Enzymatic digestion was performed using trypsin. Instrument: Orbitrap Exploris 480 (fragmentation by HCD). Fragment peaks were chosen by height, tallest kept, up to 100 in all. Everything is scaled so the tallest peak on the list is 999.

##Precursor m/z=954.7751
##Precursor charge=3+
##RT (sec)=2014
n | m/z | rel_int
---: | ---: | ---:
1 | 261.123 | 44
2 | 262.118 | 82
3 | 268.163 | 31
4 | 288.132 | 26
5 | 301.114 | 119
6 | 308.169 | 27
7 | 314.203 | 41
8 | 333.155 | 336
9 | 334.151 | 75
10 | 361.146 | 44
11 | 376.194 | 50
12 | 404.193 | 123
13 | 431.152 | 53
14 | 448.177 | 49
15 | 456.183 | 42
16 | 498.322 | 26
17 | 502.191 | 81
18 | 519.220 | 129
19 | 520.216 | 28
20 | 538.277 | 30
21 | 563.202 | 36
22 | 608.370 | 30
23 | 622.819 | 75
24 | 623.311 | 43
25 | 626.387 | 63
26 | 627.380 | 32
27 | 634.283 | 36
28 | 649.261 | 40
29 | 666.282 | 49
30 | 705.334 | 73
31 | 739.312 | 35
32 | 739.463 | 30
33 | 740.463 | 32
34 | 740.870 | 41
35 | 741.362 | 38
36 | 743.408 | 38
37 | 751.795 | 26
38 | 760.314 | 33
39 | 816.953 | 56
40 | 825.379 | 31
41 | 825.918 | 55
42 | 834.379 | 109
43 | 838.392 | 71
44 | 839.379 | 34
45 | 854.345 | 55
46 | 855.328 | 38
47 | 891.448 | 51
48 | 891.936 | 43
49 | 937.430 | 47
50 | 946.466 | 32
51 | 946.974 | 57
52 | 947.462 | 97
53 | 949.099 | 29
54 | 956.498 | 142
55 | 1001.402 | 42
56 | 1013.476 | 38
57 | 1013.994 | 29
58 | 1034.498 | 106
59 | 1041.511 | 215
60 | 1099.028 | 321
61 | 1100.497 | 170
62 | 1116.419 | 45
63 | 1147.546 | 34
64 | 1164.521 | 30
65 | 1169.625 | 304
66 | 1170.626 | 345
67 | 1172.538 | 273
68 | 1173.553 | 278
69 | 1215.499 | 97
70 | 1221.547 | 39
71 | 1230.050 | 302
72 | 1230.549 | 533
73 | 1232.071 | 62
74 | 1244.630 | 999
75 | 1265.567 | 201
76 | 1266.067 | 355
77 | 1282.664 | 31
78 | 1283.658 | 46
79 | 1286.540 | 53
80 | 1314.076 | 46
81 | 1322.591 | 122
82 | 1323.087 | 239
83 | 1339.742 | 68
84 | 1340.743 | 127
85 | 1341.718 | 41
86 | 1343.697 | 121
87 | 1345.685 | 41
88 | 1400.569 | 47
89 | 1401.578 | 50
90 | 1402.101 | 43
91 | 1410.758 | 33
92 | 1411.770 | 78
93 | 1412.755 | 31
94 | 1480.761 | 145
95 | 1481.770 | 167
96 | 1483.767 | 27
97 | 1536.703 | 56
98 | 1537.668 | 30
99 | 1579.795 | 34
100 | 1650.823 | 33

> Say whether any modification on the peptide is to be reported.
No modifications to list.

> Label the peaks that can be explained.
y6 at 705.334, y7 +E at 834.379, y8 +I at 947.462, y9 +S at 1034.498, y11 +PL at 1244.630, y11²⁺ at 622.819, y12 +V at 1343.697, y13 +H at 1480.761, y13²⁺ at 740.870, y14 +V at 1579.795, y16²⁺ +MA at 891.448, y19²⁺ +GDQ at 1041.511, y20²⁺ +D at 1099.028, y21²⁺ +F at 1172.538, y22²⁺ +D at 1230.050, y23²⁺ +A at 1265.567, y24²⁺ +N at 1322.591, b3 +AFN at 333.155, b4 +A at 404.193, b5 +D at 519.220, b6 +F at 666.282, b14²⁺ at 760.314, y17-H2O²⁺ at 946.466, y17-NH3²⁺ at 946.974, y22-NH3²⁺ at 1221.547, y24-NH3²⁺ at 1314.076, b5-NH3 at 502.191, b6-NH3 at 649.261, b14-NH3²⁺ at 751.795, prec-NH3³⁺ at 949.099, internal FN at 262.118, internal NAD at 301.114, internal AVH at 308.169, y22²⁺ iso1 at 1230.549, y23²⁺ iso1 at 1266.067, y24²⁺ iso1 at 1323.087, y13 iso1 at 1481.770

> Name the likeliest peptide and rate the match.
AFNADFDGDQMAVHVPLSIEAQMEAR - confident, 99%

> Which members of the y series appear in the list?
y6, y7, y8, y9, y11, y12, y13, y14, y16, y19, y20, y21, y22, y23 and y24.